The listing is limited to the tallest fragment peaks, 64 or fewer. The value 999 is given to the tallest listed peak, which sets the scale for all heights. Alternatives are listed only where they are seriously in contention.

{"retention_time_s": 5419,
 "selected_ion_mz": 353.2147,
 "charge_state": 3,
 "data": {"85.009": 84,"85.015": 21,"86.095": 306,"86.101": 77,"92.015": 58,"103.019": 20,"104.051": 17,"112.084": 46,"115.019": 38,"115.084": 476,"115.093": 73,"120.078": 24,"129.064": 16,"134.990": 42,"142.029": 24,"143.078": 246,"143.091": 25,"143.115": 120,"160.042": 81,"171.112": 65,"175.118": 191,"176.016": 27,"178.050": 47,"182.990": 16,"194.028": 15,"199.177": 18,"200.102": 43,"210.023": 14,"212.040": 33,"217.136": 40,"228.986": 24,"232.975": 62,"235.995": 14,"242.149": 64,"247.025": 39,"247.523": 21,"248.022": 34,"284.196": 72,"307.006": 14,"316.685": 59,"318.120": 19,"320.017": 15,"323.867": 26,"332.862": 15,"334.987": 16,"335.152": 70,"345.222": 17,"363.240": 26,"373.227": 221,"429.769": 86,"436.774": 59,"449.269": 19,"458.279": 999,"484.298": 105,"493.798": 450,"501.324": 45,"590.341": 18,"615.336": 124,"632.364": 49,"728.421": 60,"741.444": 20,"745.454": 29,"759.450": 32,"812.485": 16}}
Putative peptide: AAGLLMGLRR [near certain, 99%]
Calculated monoisotopic mass: 1056.6226 Da
Bond coverage: 7 of 9
From protein: Neuropeptide W (NPW, Q8N729)
Observed mass: 1056.622 Da
Peak labels:
86.095,imm. L/I
104.051,imm. M
129.064,internal AG
171.112,internal GL
175.118,y1
200.102,b3
242.149,internal AGL
284.196,internal GLL
316.685,y5++
373.227,y6++
429.769,y7++
458.279,y8++
484.298,y4-NH3
493.798,y9++
501.324,y4
615.336,y5-NH3
632.364,y5
728.421,y6-NH3
745.454,y6

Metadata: Species listed for the study: Homo sapiens and Mus musculus. The digesting enzyme was trypsin. Source instrument: Q Exactive.